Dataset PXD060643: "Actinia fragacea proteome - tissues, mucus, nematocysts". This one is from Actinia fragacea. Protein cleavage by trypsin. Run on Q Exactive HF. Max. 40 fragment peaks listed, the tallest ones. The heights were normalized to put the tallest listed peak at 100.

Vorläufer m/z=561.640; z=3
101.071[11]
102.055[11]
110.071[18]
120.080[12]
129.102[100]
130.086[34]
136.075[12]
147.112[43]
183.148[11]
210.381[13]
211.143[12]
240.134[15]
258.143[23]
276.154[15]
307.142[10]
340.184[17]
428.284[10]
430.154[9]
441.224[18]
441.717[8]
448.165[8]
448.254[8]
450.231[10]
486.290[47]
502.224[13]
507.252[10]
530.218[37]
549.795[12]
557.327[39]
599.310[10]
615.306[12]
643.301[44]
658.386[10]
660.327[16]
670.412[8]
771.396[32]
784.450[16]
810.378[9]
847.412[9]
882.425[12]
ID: ERDELKQNIAPLEK
Assignment confidence: 99%
PTMs: none; Theoretical neutral mass: 1681.8999 Da; Share of listed intensity explained: 77%; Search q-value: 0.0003; From protein: Major antigen-like (LOC116302485, A0A6P8ILG1); Position in protein: 473-486; Precursor neutral mass: 1681.898 Da
Assigned peaks: 101.071 = immonium Q, 102.055 = a1, 129.102 = y1-H2O, 130.086 = y1-NH3, 147.112 = y1, 183.148 = internal-PL-CO, 211.143 = internal-PL, 258.143 = y2-H2O, 276.154 = y2, 340.184 = internal-PLE, 441.224 = b7-H2O(2+), 441.717 = b7-NH3(2+), 450.231 = b7(2+), 486.290 = y4, 502.224 = a4, 507.252 = b8(2+), 530.218 = b4, 557.327 = y5, 599.310 = b10(2+), 615.306 = a5, 643.301 = b5, 670.412 = y6, 771.396 = b6, 784.450 = y7, 882.425 = b7-NH3